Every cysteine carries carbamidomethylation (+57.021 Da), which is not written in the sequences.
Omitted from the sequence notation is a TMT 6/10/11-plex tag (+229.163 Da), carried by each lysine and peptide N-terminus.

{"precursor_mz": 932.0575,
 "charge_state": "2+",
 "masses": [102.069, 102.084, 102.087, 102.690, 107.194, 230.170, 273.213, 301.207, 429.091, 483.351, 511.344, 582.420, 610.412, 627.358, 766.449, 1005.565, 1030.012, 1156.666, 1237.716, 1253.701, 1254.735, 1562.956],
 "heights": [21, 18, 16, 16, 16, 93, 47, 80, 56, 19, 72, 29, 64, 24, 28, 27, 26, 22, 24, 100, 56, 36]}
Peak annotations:
  230.170 cleaved tag
  273.213 a_1
  301.207 b_1
  483.351 a_3
  511.344 b_3
  582.420 a_4
  610.412 b_4
  627.358 y_12++
  1253.701 y_12
Leading candidate: APLVPPGSPVVNALFR
Probability: 90%
PTMs: only the fixed ones
Elemental formula: C85[13C]4H144N21[15N]O21
Calculated monoisotopic mass: 1862.0981 Da
Precursor error: +1.3 ppm
Intensity explained: 59%
Bond coverage: 3 of 15
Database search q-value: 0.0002
Organism: Rattus norvegicus

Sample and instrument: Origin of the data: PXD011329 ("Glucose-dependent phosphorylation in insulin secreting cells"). The biological material was derived from Rattus norvegicus. Experimental condition: strain: INS-1E; material: cell lysate; medium: Krebs-Ringer bicarbonate HEPES buffer; multiplexed conditions: high glucose 16.7 mM and low glucose 2.5 mM at 5, 30 and 60 min. Protease for the digest: trypsin. Instrument: LTQ Orbitrap Elite.